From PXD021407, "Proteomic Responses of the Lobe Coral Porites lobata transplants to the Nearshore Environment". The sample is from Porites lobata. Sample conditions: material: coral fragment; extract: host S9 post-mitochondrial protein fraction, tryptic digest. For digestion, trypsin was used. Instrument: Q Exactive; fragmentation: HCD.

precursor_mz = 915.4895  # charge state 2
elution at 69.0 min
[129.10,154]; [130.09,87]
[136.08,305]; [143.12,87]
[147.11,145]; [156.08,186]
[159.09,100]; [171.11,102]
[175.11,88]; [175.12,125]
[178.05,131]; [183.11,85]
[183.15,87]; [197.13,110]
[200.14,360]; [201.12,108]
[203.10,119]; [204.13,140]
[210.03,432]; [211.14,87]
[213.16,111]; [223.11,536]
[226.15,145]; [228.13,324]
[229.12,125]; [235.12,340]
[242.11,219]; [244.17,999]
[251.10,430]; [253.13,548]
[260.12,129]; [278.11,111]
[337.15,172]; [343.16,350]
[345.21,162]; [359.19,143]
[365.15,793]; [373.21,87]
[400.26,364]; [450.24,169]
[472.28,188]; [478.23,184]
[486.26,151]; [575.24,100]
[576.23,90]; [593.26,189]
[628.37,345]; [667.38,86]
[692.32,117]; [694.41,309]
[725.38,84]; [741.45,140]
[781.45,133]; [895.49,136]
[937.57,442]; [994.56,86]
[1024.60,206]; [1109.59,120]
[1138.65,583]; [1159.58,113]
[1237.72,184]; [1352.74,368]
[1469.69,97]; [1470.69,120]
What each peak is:
- y1, 147.11
- y2, 244.17
- y3, 359.19
- y4, 472.28
- y6, 628.37
- y7, 741.45
- y9, 937.57
- y10, 1024.60
- y11, 1138.65
- y12, 1237.72
- y13, 1352.74
- b2, 251.10
- b3, 365.15
- b4, 478.23
- b5, 593.26
- b6, 692.32
- y1-H2O, 129.10
- y1-NH3, 130.09
- y2-H2O, 226.15
- b5-H2O, 575.24
- b5-NH3, 576.23
- a2, 223.11
- a3, 337.15
- a4, 450.24
- int(IG-CO), 143.12
- int(IG), 171.11
- int(PV), 197.13
- int(NI-CO), 200.14
- int(ID-CO), 201.12
- int(VI), 213.16
- int(NI), 228.13
- int(ID), 229.12
- int(YN), 278.11
- int(NID), 343.16
- imm. Y, 136.08
First choice: SYNIDVNSPVIGVIDPK
Estimated probability: 0.99
Other possibilities: nothing close
PTMs: none
Calculated monoisotopic mass: 1828.9571 Da
Cleavages seen: 13 of 16
Protein: Calsequestrin (PLOB_00014922, A0ABN8NEV3)
Protein positions: 333-349
Taxon: Porites lobata
Neutral mass: 1828.964 Da